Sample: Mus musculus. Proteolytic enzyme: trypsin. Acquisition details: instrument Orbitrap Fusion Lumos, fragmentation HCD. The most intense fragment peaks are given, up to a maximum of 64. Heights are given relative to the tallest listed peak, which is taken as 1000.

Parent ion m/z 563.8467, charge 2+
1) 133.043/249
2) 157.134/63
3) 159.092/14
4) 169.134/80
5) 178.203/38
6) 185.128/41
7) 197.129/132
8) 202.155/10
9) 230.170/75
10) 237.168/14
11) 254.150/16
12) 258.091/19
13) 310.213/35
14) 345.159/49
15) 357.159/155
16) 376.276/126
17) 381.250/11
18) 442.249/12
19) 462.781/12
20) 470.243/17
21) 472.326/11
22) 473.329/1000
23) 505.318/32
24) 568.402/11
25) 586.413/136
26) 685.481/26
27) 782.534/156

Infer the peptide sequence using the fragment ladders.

The precursor is at m/z 563.8467, its charge is 2+, and its neutral mass is 1125.679 Da.

y ions in order from the C-terminus, measured from water plus a proton (19.018):
y1 376.276: +357.258 = K(+229.16)
y2 473.329: +97.053 = P
y3 586.413: +113.084 = L/I
y4 685.481: +99.068 = V
y5 782.534: +97.053 = P
From the last y ion to the intact peptide (MH+): 344.15 = residues left unassigned

b ladder, read from the N-terminal end, beginning with a proton (1.007):
b2 185.128: +184.121 = possibly A + L/I
b3 345.159: +160.031 = C(+57.02)

These singly charged ions give only part of the sequence: <gap 184.121>C[Carbamidomethyl]PVLPK[TMT6plex]. Any L could be I.

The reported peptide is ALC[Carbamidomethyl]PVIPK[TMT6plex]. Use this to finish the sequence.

- AL: calculated 184.121, observed 184.121
Peptide mass: 1125.678 Da (calculated).

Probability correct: 0.99
Assigned peaks:
m/z 133.043: Imm-C(cam)
m/z 157.134: a(2)
m/z 169.134: internal PV-CO
m/z 185.128: b(2)
m/z 197.129: internal PV
m/z 230.170: intact tag
m/z 258.091: internal C[Carbamidomethyl]P
m/z 310.213: internal PVI
m/z 345.159: b(3)
m/z 357.159: internal C[Carbamidomethyl]PV
m/z 376.276: y(1)
m/z 470.243: internal LC[Carbamidomethyl]PV
m/z 473.329: y(2)
m/z 568.402: y(3)-H2O
m/z 586.413: y(3)
m/z 685.481: y(4)
m/z 782.534: y(5)